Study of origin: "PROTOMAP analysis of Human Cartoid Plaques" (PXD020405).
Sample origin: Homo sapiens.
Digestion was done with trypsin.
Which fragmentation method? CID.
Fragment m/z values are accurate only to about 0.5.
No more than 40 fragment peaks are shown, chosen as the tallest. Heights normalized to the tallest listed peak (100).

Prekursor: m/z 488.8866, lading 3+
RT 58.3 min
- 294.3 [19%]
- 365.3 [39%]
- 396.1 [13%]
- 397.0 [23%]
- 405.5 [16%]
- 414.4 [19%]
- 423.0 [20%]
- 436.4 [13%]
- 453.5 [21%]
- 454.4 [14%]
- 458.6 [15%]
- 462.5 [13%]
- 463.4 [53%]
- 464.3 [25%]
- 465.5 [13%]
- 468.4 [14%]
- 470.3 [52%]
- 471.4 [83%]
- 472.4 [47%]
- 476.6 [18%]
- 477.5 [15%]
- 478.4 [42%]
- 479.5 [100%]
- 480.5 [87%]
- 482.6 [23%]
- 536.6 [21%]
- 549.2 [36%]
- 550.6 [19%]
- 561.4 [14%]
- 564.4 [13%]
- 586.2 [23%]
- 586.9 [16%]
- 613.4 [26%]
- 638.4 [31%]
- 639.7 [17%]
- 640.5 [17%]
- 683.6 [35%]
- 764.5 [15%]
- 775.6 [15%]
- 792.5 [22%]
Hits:
* VSHSEDD[+57.0215]C[+57.0215]LAFK (speculative)
* VSHSED[+57.0215]DC[+57.0215]LAFK (speculative)
* VSH[+57.0215]SEDDC[+57.0215]LAFK (speculative)
* VSHSE[+57.0215]DDC[+57.0215]LAFK (speculative)
Fragment ions (best match):
- 294.3 [19%] = y2
- 365.3 [39%] = y3
- 396.1 [13%] = unassigned
- 397.0 [23%] = unassigned
- 405.5 [16%] = unassigned
- 414.4 [19%] = b7(2+)
- 423.0 [20%] = unassigned
- 436.4 [13%] = unassigned
- 453.5 [21%] = unassigned
- 454.4 [14%] = unassigned
- 458.6 [15%] = unassigned
- 462.5 [13%] = unassigned
- 463.4 [53%] = y7(2+)
- 464.3 [25%] = unassigned
- 465.5 [13%] = unassigned
- 468.4 [14%] = unassigned
- 470.3 [52%] = unassigned
- 471.4 [83%] = unassigned
- 472.4 [47%] = unassigned
- 476.6 [18%] = unassigned
- 477.5 [15%] = unassigned
- 478.4 [42%] = y4
- 479.5 [100%] = unassigned
- 480.5 [87%] = unassigned
- 482.6 [23%] = unassigned
- 536.6 [21%] = unassigned
- 549.2 [36%] = unassigned
- 550.6 [19%] = unassigned
- 561.4 [14%] = unassigned
- 564.4 [13%] = unassigned
- 586.2 [23%] = unassigned
- 586.9 [16%] = unassigned
- 613.4 [26%] = unassigned
- 638.4 [31%] = y5
- 639.7 [17%] = unassigned
- 640.5 [17%] = unassigned
- 683.6 [35%] = y11(2+)
- 764.5 [15%] = unassigned
- 775.6 [15%] = unassigned
- 792.5 [22%] = unassigned